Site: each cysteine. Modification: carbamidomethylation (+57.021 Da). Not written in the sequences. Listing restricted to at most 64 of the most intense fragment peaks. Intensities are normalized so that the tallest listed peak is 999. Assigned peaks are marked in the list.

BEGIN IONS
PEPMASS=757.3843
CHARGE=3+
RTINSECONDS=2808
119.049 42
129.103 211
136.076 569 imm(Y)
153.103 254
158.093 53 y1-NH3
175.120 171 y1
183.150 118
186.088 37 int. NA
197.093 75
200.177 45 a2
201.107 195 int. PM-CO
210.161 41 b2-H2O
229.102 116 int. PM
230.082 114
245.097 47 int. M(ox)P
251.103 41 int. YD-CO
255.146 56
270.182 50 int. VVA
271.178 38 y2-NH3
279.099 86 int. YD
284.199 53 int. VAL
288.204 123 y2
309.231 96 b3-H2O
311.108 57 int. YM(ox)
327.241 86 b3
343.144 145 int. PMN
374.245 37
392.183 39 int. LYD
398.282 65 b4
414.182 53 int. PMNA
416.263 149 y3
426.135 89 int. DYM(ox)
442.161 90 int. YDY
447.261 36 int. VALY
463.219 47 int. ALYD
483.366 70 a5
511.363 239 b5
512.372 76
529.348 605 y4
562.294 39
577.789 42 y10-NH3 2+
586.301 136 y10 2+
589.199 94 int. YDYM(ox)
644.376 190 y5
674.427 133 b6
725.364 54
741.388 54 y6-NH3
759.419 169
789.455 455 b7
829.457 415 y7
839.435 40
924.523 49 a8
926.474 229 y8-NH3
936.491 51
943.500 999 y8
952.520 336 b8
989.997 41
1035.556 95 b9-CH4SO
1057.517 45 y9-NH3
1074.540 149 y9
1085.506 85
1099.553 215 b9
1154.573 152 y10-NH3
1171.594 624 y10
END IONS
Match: KVVALYDYM(ox)PMNANDLQLR
Estimated confidence: 0.99
Molecular formula: C100H160N26O30S2
Mass error: +3.3 ppm
Intensity explained: 84%
Bonds covered: 15 of 18
Species: Homo sapiens
Stretches of unproven order: K1-V3, A13-N14

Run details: Sample species: Homo sapiens. For digestion, trypsin was used. The data were collected using HCD fragmentation.